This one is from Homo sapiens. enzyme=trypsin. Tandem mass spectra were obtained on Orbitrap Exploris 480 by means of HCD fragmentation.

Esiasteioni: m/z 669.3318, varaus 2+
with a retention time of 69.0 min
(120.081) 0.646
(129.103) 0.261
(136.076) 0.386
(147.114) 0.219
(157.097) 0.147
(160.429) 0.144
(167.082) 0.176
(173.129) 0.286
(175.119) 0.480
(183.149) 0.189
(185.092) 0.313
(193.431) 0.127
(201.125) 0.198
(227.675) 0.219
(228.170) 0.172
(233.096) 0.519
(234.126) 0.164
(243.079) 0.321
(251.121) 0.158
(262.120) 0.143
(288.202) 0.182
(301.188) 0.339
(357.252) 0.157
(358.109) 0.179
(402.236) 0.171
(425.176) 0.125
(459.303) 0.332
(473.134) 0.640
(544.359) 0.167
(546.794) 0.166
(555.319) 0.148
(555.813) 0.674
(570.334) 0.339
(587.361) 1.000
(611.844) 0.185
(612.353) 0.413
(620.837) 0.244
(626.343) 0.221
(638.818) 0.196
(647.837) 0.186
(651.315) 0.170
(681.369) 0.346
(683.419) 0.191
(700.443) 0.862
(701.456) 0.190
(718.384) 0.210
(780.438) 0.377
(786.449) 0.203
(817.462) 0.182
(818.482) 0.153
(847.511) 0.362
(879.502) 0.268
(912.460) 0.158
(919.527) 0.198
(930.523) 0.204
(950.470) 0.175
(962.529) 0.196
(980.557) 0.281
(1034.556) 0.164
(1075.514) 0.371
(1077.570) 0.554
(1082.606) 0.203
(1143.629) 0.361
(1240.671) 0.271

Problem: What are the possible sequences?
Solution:
- EMDDFLQK(+43.01)LR (0.90)

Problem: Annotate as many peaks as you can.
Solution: 175.119 (y1+) | 288.202 (y2+) | 459.303 (y3+) | 587.361 (y4+) | 700.443 (y5+) | 847.511 (y6+) | 962.529 (y7+) | 1077.570 (y8+) | 570.334 (y4-NH3+) | 683.419 (y5-NH3+) | 243.079 (b2-H2O+) | 358.109 (b3-H2O+) | 473.134 (b4-H2O+) | 233.096 (a2+) | 120.081 (Imm-F)